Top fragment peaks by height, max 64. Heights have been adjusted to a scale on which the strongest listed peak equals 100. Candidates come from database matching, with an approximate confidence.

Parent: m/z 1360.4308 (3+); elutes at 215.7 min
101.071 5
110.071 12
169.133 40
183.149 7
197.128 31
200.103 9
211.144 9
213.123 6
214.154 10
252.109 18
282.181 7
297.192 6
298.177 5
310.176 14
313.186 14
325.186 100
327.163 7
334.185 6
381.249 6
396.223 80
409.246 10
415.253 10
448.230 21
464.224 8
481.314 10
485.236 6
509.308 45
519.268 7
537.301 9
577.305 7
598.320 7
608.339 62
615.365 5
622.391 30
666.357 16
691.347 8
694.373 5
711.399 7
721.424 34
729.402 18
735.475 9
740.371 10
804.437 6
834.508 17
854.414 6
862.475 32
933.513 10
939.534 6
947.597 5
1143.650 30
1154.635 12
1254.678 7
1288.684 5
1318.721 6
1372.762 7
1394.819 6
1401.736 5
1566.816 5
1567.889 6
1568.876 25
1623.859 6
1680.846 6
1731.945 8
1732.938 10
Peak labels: {"y4": 415.253, "y6 +HN": 666.357, "y8 +PV": 862.475, "y9 +A": 933.513, "y11 +PL": 1143.650, "y13 +TQ": 1372.762, "y15 +PV": 1568.876, "y16 +Y": 1731.945, "y21^2": 1154.635, "b2 +[Acetyl]-AV": 213.123, "b3 +P": 310.176, "b4 +V": 409.246, "b5 +Q": 537.301, "b6 +A": 608.339, "b7 +L": 721.424, "b8 +L": 834.508, "b9 +L": 947.597, "b12 +NQE": 1318.721, "y12-NH3": 1254.678, "a3": 282.181, "a4": 381.249, "a5": 509.308, "internal-PVT": 298.177, "internal-QAL": 313.186, "internal-PVQ": 325.186, "internal-PVH": 334.185, "internal-PVQA": 396.223, "internal-PVHN": 448.230, "internal-PTHQ": 464.224, "internal-LNQE": 485.236, "internal-PTHQI": 577.305, "internal-PLAPVH": 615.365, "internal-PVQALL": 622.391, "internal-PTHQIY": 740.371, "imm Q": 101.071, "imm H": 110.071, "y16 iso1": 1732.938}
Rank 1: [Acetyl]-AVPVQALLLNQELLLNPTHQIYPVTQPLAPVHNPISV - 99%
Modifications: acetylation on the N-terminus; Calculated mass: 4078.2619 Da; Error: +2.1 ppm; Matched intensity: 72%; Cleavages seen: 18 of 36; Protein match: Beta-casein (CSN2, P05814); Location: 190-226; Neutral mass: 4078.271 Da

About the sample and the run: This one is from Homo sapiens. Sample conditions: material: breast tumour tissue (FFPE) spiked with super-SILAC mix. Acquired with HCD fragmentation.